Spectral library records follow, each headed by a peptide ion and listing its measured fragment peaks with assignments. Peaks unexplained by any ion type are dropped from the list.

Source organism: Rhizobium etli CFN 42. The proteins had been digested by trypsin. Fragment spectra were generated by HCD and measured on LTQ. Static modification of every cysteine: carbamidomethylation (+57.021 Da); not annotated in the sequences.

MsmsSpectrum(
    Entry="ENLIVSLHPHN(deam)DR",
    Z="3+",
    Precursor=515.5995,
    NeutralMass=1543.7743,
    m_z=np.array([110.072,175.119,199.181,226.083,227.176,235.120,244.093,290.147,320.147,338.183,339.167,357.177,379.671,388.676,405.174,437.251,452.250,488.734,538.269,542.234,594.811,639.286,651.348,776.344,976.462]),
    intensity=np.array([273,442,266,247,110,121,350,499,97,169,252,143,110,191,229,189,94,440,859,103,307,999,168,160,128]),
    ann=["immonium H","y1+","int LI-CO","b2-H2O+","int LI","int HP","b2+","y2+","y5++","int SLH","b3-H2O+","b3+","y6-H2O++","y6++","y3+","int VSLH","b4-H2O+","y8++","y9++","y4+","y10++","y5+","y11++","y6+","y8+"]
)
Chance of being right: 99%

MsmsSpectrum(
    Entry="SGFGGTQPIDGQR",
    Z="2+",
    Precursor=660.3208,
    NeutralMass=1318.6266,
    m_z=np.array([120.081,175.119,292.130,349.152,360.199,475.228,489.210,588.307,617.269,651.318,685.364,796.402,813.422,914.472,971.493,1028.513]),
    intensity=np.array([296,256,38,37,262,97,89,46,91,63,999,56,148,126,160,316]),
    ann=["immonium F","y1+","b3+","b4+","y3+","y4+","b6-H2O+","y5+","b7-H2O+","precursor-H2O++","y6+","y7-NH3+","y7+","y8+","y9+","y10+"]
)
Chance of being right: 99%

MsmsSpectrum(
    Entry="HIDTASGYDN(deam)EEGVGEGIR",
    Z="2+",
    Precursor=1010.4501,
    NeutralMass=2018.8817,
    m_z=np.array([110.072,175.119,223.156,251.151,345.225,348.167,366.178,449.214,467.227,520.254,531.291,538.266,625.294,687.380,799.391,816.423,945.465,960.405,1001.445,1060.494,1175.527,1338.586,1395.610,1482.635,1553.677,1654.724,1751.743,1769.754,1882.841]),
    intensity=np.array([477,44,999,723,131,241,124,46,87,116,98,106,36,187,30,109,174,53,136,239,128,52,132,382,134,224,84,564,82]),
    ann=["immonium H","y1+","a2+","b2+","y3+","b3-H2O+","b3+","b4-H2O+","b4+","b5-H2O+","y5+","b5+","b6+","y7+","y8-NH3+","y8+","y9+","b9+","precursor-H2O++","y10+","y11+","y12+","y13+","y14+","y15+","y16+","y17-H2O+","y17+","y18+"]
)
Chance of being right: 99%

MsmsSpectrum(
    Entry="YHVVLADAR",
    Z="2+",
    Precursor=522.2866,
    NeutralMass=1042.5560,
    m_z=np.array([110.072,136.076,175.120,209.140,237.135,246.157,273.135,301.130,400.199,432.222,440.755,499.267,545.305,644.374,743.443,798.418]),
    intensity=np.array([200,78,218,68,102,689,166,999,369,68,256,60,354,580,926,52]),
    ann=["immonium H","immonium Y","y1+","int HV-CO","int HV","y2+","a2+","b2+","b3+","y4+","y8++","b4+","y5+","y6+","y7+","b7+"]
)
Chance of being right: 99%